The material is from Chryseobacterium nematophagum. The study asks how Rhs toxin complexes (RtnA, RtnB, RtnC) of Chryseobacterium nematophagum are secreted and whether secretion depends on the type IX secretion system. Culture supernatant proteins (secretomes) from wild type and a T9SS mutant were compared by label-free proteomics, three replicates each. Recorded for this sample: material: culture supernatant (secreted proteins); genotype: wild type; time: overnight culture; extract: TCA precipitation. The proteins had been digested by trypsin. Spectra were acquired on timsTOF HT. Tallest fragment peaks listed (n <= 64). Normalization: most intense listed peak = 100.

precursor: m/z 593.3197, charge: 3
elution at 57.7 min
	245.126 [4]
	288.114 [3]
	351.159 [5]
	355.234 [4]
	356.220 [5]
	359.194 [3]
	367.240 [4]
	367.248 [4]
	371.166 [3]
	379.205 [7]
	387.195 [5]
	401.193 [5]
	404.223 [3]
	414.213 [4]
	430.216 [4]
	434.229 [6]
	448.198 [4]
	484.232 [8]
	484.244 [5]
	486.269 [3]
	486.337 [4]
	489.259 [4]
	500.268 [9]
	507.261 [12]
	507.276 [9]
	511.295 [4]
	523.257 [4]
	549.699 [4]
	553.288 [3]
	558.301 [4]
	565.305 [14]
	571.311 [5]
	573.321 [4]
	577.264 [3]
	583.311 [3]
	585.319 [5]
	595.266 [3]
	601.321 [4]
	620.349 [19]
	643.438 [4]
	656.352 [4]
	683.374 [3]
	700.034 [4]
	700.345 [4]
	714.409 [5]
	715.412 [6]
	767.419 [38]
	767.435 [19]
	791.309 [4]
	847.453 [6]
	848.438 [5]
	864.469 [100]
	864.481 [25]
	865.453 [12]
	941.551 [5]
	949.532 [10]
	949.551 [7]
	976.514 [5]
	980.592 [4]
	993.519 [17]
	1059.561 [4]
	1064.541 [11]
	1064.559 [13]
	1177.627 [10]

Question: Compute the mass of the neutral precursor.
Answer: 1776.937 Da, which is the difference m/z − 1.00728 multiplied by 3.

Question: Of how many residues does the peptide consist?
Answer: Length: 16 residues.

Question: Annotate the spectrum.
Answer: 379.205 = y3; 507.261 = y4; 620.349 = y5; 767.419 = y6; 864.469 = y7; 993.519 = y8; 1064.559 = y9; 1177.627 = y10; 601.321 = b6; 714.409 = b7; 489.259 = y4-H2O; 847.453 = y7-NH3; 484.244 = b5-H2O; 583.311 = b6-H2O; 767.435 = b8-H2O; 573.321 = a6; 245.126 = PF internal; 355.234 = AVIA internal; 486.269 = PFLQ internal

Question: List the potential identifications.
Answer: {"TISQ(+0.98)AVIAEPFLQGFR": 0.95}

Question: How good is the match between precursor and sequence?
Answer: The calculated value is m/z 593.3210, and the resulting error is -2.1 ppm.

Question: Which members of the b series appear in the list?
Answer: b6 and b7.

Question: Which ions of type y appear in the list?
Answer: y3, y4, y5, y6, y7, y8, y9 and y10.